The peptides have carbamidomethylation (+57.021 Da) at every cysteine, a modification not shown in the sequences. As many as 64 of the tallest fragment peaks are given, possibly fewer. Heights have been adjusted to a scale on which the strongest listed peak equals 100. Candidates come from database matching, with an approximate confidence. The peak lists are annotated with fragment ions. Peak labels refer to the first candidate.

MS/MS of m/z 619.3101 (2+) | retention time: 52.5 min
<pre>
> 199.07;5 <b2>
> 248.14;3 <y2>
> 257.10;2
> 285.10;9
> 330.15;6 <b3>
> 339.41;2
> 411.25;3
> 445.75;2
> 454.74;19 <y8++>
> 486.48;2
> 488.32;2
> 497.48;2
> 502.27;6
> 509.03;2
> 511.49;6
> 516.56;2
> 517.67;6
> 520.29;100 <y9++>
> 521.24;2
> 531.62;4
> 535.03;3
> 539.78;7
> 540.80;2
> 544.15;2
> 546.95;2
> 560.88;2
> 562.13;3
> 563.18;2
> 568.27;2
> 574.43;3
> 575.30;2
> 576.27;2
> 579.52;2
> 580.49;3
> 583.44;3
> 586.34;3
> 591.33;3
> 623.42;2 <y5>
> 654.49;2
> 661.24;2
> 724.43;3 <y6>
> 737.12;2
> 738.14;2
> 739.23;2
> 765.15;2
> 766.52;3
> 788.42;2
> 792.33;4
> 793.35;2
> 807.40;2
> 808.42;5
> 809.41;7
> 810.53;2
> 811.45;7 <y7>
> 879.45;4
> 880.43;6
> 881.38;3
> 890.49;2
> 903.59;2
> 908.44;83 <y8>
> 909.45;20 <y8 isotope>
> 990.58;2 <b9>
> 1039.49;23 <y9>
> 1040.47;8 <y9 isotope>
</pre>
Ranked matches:
1. VVMPSTPYDTK: 98%
Modifications: none
Precursor mass error: -0.3 ppm
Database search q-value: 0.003
Neutral mass: 1236.606 Da

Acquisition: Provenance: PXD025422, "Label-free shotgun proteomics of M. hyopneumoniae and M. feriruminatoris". Species listed for the study: Mesomycoplasma hyopneumoniae 232 and Mycoplasma feriruminatoris. Enzyme used for proteolysis: trypsin. Mass spectrometer: LTQ Orbitrap Velos. Fragmentation method: CID. Fragment m/z values are accurate only to about 0.5.